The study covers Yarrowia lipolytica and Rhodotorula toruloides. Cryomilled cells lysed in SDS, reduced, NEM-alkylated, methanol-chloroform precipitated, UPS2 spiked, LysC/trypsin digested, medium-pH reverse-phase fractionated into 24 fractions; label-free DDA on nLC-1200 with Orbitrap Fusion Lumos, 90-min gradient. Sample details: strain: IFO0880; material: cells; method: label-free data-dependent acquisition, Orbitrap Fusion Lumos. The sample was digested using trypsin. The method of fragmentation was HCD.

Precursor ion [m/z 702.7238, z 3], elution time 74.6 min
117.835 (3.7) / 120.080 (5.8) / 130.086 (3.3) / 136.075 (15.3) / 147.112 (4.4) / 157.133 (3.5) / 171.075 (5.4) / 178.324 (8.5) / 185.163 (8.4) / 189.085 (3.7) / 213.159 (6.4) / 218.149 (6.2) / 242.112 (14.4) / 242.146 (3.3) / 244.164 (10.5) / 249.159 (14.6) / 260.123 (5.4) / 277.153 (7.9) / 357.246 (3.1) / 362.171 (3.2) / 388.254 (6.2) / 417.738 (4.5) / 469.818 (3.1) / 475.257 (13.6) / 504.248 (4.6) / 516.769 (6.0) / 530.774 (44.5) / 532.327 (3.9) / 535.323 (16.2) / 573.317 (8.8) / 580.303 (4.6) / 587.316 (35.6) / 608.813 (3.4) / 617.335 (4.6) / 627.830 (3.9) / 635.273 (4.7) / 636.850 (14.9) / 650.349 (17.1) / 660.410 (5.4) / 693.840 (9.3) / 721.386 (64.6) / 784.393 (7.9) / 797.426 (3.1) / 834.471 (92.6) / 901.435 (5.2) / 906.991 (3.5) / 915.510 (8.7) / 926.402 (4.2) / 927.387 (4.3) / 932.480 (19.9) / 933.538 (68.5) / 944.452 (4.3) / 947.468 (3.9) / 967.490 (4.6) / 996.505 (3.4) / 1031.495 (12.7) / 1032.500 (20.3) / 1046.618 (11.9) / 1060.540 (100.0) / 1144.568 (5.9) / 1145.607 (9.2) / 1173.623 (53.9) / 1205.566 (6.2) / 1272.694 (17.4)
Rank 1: LYVRPTSDQIVIADFGIAK - 0.99
Precursor mass error: -1.2 ppm; Matched intensity: 75%; Bonds covered: 12 of 18; Specificity: one end was not made by the enzyme; Residues whose order the peaks leave open: L1-Y2, V3-R4, P5-D8, G16-I17
Peak assignments: 120.08: Imm-F, 130.09: y1-NH3, 136.08: Imm-Y, 147.11: y1, 171.08: TS-H2O internal, 185.16: IV-CO internal, 189.09: TS internal, 213.16: IV internal, 218.15: y2, 249.16: a2, 277.15: b2, 388.25: y4, 417.74: y8²⁺, 530.77: b9²⁺, 532.33: b4, 535.32: y5, 587.32: b10²⁺, 636.85: b11²⁺, 650.35: y6, 721.39: y7, 834.47: y8, 906.99: y17-NH3²⁺, 915.51: y17²⁺, 932.48: b8, 933.54: y9, 1046.62: y10, 1060.54: b9, 1173.62: b10, 1272.69: b11